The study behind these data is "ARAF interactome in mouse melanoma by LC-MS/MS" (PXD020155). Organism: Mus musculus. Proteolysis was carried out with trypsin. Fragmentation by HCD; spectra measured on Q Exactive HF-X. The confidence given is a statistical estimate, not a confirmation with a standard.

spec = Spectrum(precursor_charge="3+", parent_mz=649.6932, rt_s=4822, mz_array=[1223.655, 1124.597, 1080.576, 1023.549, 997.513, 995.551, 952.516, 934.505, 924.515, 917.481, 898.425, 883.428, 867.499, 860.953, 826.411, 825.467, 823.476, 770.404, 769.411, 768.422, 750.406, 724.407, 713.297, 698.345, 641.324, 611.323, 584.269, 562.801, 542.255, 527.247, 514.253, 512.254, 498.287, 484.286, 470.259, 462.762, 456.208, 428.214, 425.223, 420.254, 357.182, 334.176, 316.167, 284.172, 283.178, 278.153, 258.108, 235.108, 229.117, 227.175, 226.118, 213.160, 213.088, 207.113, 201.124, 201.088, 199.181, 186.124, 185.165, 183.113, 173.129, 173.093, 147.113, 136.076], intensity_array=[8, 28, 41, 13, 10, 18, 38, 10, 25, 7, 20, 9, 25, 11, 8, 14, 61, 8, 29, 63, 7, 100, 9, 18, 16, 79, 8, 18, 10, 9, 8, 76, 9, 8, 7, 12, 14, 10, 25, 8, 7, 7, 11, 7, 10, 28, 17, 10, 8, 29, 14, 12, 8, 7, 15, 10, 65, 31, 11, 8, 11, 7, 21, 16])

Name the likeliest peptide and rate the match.
LLGKPDSGVGAEVLVSFMK (99%)

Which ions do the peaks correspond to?
147.113 -> y1, 173.093 -> int AE-CO, 185.165 -> int VL-CO, 186.124 -> int GK, 199.181 -> a2, 201.088 -> int AE, 201.124 -> int EV-CO, 207.113 -> int SF-CO, 213.088 -> int PD, 213.160 -> int VL, 227.175 -> b2, 229.117 -> int EV, 235.108 -> int SF, 258.108 -> int GAE, 278.153 -> y2, 283.178 -> int GKP, 316.167 -> int VSF-H2O, 334.176 -> int VSF, 425.223 -> y3, 428.214 -> int KPDS, 456.208 -> int PDSGV, 462.762 -> b10²⁺, 512.254 -> y4, 562.801 -> b12²⁺, 611.323 -> y5, 724.407 -> y6, 768.422 -> b8, 823.476 -> y7, 860.953 -> y17²⁺, 867.499 -> b9, 924.515 -> b10, 934.505 -> y8-H2O, 952.516 -> y8, 995.551 -> b11, 1023.549 -> y9, 1080.576 -> y10, 1124.597 -> b12, 1223.655 -> b13

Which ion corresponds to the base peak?
The ion y6 accounts for m/z 724.407: the last 6 residues (LVSFMK), charge 1+.